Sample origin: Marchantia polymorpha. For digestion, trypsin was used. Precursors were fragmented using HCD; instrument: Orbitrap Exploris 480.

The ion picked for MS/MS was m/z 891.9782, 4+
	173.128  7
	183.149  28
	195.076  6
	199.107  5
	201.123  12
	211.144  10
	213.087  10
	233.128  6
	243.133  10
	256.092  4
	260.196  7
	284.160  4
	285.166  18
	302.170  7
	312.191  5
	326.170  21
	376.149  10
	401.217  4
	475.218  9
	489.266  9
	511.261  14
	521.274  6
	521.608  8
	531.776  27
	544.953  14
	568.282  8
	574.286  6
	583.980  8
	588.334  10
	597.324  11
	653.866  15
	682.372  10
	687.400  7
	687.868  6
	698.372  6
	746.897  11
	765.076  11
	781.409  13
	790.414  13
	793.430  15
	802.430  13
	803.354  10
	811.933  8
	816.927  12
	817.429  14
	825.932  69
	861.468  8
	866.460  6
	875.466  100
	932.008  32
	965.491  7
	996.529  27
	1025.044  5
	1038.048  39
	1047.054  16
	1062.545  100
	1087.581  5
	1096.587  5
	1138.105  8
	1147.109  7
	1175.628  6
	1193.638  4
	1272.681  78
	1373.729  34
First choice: RQPEGPKPGFVLGESAVLETVTPIPYDVVNDLK
Certainty: confident, 99%
Competing matches: none close
Monoisotopic mass: 3563.8875 Da
Share of listed intensity explained: 89%
Cleavages seen: 24 of 32
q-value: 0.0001
Source protein: 60S ribosomal protein L21 (AXG93_3893s1150, A0A176WA97)
Location: 130-162
Species: Marchantia polymorpha
Precursor neutral mass: 3563.884 Da
Fragment assignments:
	173.128  7 "internal-TV-CO"
	183.149  28 "internal-PI-CO"
	195.076  6 "?"
	199.107  5 "internal-TP"
	201.123  12 "internal-TV"
	211.144  10 "internal-PI"
	213.087  10 "?"
	233.128  6 "?"
	243.133  10 "internal-LE"
	256.092  4 "?"
	260.196  7 "y(2)"
	284.160  4 "internal-TVT-H2O"
	285.166  18 "b(2)"
	302.170  7 "internal-TVT"
	312.191  5 "internal-TPI"
	326.170  21 "?"
	376.149  10 "internal-PYD"
	401.217  4 "internal-PGFV"
	475.218  9 "internal-PYDV"
	489.266  9 "y(4)"
	511.261  14 "b(4)"
	521.274  6 "?"
	521.608  8 "?"
	531.776  27 "y(9)²⁺"
	544.953  14 "?"
	568.282  8 "b(5)"
	574.286  6 "internal-PYDVV"
	583.980  8 "b(17)³⁺"
	588.334  10 "y(5)"
	597.324  11 "b(11)²⁺"
	653.866  15 "b(12)²⁺"
	682.372  10 "b(13)²⁺"
	687.400  7 "y(6)"
	687.868  6 "?"
	698.372  6 "b(20)³⁺"
	746.897  11 "b(14)²⁺"
	765.076  11 "b(22)³⁺"
	781.409  13 "b(15)-H2O²⁺"
	790.414  13 "b(15)²⁺"
	793.430  15 "b(7)"
	802.430  13 "y(7)"
	803.354  10 "?"
	811.933  8 "?"
	816.927  12 "b(16)-H2O²⁺"
	817.429  14 "b(16)-H2O²⁺+i"
	825.932  69 "b(16)²⁺"
	861.468  8 "?"
	866.460  6 "b(17)-H2O²⁺"
	875.466  100 "b(17)²⁺"
	932.008  32 "b(18)²⁺"
	965.491  7 "y(8)"
	996.529  27 "b(19)²⁺"
	1025.044  5 "?"
	1038.048  39 "b(20)-H2O²⁺"
	1047.054  16 "b(20)²⁺"
	1062.545  100 "y(9)"
	1087.581  5 "b(21)-H2O²⁺"
	1096.587  5 "b(21)²⁺"
	1138.105  8 "b(22)-H2O²⁺"
	1147.109  7 "b(22)²⁺"
	1175.628  6 "y(10)"
	1193.638  4 "b(11)"
	1272.681  78 "y(11)"
	1373.729  34 "y(12)"